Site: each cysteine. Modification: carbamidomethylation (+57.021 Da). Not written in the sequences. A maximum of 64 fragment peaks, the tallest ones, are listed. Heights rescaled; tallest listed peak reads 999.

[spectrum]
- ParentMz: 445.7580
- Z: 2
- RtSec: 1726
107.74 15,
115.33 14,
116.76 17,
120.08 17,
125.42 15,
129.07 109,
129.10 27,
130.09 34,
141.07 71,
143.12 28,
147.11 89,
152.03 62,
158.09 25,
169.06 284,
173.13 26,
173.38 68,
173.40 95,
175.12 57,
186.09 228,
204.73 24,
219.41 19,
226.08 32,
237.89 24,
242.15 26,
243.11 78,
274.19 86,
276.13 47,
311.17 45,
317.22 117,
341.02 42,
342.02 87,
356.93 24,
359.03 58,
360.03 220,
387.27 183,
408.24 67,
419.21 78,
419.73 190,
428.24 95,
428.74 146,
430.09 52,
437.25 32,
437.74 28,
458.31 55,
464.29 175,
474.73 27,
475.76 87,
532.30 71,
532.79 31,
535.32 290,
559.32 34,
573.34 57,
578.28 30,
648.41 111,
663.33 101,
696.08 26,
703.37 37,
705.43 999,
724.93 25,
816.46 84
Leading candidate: GQGLAFGIK, probability 99%
Modified residues: none
Elemental formula: C41H67N11O11
Calculated mass: 889.5022 Da
Backbone bonds with an ion: 6 of 8
Source protein: Major facilitator superfamily protein (FEAC_21480, A0A0D8FUX4)
Location: 161-169
Organism: Ferrimicrobium acidiphilum
Neutral mass: 889.501 Da
Fragment matches:
* 705.43 = y7
* 535.32 = y5
* 169.06 = b2-17
* 186.09 = b2
* 464.29 = y4
* 317.22 = y3
* 648.41 = y6
* 147.11 = y1
* 816.46 = y8-17
* 243.11 = b3
* 276.13 = AFG internal
* 130.09 = y1-17
* 226.08 = b3-17
* 437.25 = parent-17^2+
* 129.10 = y1-18
* 242.15 = GLA internal
* 158.09 = a2
* 120.08 = imm F

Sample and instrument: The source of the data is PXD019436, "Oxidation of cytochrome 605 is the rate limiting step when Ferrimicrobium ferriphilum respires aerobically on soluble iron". The sample was obtained from Ferrimicrobium acidiphilum DSM 19497. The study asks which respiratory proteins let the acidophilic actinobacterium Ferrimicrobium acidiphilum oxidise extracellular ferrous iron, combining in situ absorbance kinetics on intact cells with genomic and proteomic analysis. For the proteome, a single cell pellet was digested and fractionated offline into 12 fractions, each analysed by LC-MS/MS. Conditions of this sample: run type: fraction series; strain: DSM 19497; material: cells; fraction: basic reverse phase fraction 09. Digestion: trypsin. Instrument: Orbitrap Fusion, HCD.